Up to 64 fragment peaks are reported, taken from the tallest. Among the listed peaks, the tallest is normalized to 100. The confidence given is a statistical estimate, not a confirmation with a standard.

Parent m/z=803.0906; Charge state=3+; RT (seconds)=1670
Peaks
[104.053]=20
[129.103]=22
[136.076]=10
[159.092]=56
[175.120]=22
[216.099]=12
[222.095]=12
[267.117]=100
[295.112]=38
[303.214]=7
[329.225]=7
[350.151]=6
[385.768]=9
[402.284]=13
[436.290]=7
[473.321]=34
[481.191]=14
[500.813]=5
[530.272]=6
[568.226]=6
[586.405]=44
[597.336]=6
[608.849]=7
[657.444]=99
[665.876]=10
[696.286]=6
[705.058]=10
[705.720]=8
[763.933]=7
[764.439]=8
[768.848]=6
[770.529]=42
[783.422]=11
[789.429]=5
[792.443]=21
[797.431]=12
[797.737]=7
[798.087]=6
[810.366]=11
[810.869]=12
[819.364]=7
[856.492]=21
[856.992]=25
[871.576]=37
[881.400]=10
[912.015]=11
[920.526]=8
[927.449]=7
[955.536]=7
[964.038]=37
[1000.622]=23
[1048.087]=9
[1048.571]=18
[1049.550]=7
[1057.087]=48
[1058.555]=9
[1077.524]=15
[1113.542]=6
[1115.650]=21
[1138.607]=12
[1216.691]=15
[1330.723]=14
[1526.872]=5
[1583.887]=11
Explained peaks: 104.053 is Imm-M, 136.076 is Imm-Y, 159.092 is Imm-W, 175.120 is y1, 216.099 is internal-SQ, 267.117 is a2, 295.112 is b2, 303.214 is y2, 329.225 is y6++, 350.151 is internal-YW, 385.768 is y7++, 402.284 is y3, 436.290 is y8++, 473.321 is y4, 481.191 is b3, 500.813 is y9++, 530.272 is internal-WSQK, 568.226 is b4, 586.405 is y5, 608.849 is y11++, 657.444 is y6, 665.876 is y12++, 696.286 is b5, 705.058 is y19+++, 763.933 is y14++, 764.439 is y14++ M+1, 768.848 is b13++, 770.529 is y7, 792.443 is y15++, 810.366 is b14-H2O++, 810.869 is b14-H2O++ M+1, 819.364 is b14++, 856.492 is y16++, 856.992 is y16++ M+1, 871.576 is y8, 881.400 is b7, 912.015 is y17-NH3++, 920.526 is y17++, 955.536 is y18-NH3++, 964.038 is y18++, 1000.622 is y9, 1048.571 is y19-NH3++, 1057.087 is y19++, 1077.524 is b9, 1115.650 is y10, 1138.607 is y20++, 1216.691 is y11, 1330.723 is y12, 1526.872 is y14, 1583.887 is y15
Rank 1: MYWSQKGPVNTN(+0.98)ETIALAVKR (secure)
Modified residues: deamidation on N12
Formula: C107H171N29O32S
Precursor mass error: +5.6 ppm
Explained intensity: 89%
Bonds covered: 19 of 20
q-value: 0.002
Observed mass: 2406.250 Da

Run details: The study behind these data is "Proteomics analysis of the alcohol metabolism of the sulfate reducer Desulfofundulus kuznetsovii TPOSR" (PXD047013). This one is from Desulfofundulus sp. TPOSR. Recorded for this sample: strain: TPOSR (DSM 110707); genome: GCF_011393055.1; material: cells; treatment: lactate (20 mM) as electron donor; time: mid-exponential phase. Enzyme used for proteolysis: trypsin. Fragmentation: HCD; instrument: Orbitrap Exploris 480.